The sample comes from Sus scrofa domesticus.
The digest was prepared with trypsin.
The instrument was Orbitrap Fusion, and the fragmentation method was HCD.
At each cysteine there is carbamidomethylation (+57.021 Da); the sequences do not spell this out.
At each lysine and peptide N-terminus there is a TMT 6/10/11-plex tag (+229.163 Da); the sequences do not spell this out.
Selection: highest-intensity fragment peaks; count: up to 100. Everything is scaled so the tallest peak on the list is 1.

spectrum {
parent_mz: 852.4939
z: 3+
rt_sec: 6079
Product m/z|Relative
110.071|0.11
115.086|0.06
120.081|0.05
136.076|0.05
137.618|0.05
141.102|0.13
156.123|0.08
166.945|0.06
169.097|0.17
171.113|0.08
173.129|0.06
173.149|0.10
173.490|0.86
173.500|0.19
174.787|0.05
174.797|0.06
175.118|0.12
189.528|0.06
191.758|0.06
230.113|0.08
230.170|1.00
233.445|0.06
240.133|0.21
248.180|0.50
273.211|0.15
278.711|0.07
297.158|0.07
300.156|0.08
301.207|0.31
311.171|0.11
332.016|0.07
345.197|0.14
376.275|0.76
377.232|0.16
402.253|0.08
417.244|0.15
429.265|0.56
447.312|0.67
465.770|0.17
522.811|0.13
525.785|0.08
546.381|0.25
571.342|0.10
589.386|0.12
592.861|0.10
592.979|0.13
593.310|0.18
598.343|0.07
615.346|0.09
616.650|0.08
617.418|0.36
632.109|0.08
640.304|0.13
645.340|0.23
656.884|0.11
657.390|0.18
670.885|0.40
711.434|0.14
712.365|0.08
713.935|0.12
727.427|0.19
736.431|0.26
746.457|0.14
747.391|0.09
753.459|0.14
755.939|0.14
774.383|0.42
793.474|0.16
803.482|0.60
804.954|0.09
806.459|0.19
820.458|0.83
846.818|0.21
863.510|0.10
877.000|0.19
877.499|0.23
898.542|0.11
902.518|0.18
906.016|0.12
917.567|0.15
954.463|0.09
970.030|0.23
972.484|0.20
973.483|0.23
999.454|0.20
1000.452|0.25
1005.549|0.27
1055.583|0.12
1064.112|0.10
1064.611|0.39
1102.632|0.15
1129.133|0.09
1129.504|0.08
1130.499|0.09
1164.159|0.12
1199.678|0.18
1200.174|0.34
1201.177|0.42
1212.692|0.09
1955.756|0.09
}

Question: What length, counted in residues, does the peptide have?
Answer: A total of 21 residues.

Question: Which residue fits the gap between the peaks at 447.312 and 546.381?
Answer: The spacing comes out at 99.069. That corresponds to valine (V), residue mass 99.068.

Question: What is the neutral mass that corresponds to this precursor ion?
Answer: In daltons, 2554.460, from (m/z − 1.00728) × 3.

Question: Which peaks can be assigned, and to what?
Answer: y1 (376.275); y2 (447.312); y3 (546.381); y4 (617.418); y5 (746.457); y6 (803.482); y9 (1102.632); y14(2+) (804.954); y19(2+) (1064.112); b1 (301.207); b2 (429.265); b5 (753.459); b5(2+) (377.232); b8(2+) (522.811); b9(2+) (571.342); b11(2+) (670.885); b12(2+) (727.427); b13(2+) (755.939); b14(2+) (820.458); b15(2+) (877.000); b17(2+) (970.030); b18(2+) (1005.549); b5-NH3 (736.431); b6-NH3(2+) (417.244); b7-NH3(2+) (465.770); b10-NH3(2+) (598.343); a1 (273.211); parent-NH3(3+) (846.818); internal PA-CO (141.102); internal PA (169.097); internal LG (171.113); internal QPA (297.158); internal LGE (300.156); tag ion (230.170); b15(2+) isotope (877.499)

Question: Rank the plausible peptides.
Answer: AQPARPPPPAQLGEIGEAVAK [99%]

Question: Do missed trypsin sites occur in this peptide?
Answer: Missed cleavages: none.